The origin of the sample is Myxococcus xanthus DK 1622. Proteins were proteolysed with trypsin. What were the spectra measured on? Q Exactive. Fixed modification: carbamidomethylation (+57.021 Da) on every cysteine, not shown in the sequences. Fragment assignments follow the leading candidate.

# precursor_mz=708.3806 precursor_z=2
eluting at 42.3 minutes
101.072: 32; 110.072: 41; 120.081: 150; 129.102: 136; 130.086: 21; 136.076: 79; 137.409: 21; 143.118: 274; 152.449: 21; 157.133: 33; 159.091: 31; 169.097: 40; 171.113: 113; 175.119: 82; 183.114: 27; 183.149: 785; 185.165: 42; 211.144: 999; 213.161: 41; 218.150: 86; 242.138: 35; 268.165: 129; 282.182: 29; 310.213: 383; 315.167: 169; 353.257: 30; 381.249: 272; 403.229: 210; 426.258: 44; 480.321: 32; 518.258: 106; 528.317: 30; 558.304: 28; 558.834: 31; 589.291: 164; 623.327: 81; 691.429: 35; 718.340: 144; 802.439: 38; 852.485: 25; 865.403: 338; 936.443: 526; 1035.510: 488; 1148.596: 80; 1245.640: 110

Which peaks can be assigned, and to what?
y(2)	218.150
y(4)	403.229
y(5)	518.258
y(6)	589.291
y(7)	718.340
y(8)	865.403
y(9)	936.443
y(10)	1035.510
y(11)	1148.596
y(12)	1245.640
y(12) 2+	623.327
b(2)	171.113
b(3)	268.165
b(4)	381.249
b(5)	480.321
y(1)-H2O	129.102
y(1)-NH3	130.086
a(2)	143.118
a(4)	353.257
int. PL-CO	183.149
int. LV-CO	185.165
int. PL	211.144
int. LV	213.161
int. VPL	310.213
int. PLVAF	528.317
immonium Q	101.072
immonium F	120.081

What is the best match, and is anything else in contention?
AVPLVAFEADGQAK - almost certain, 99%

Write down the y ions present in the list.
y2, y4, y5, y6, y7, y8, y9, y10, y11 and y12.

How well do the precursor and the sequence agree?
That is an error of +0.7 ppm, since the calculated m/z is 708.3801.

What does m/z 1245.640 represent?
The signal at m/z 1245.640 corresponds to y(12), namely the last 12 residues (PLVAFEADGQAK), charge 1+.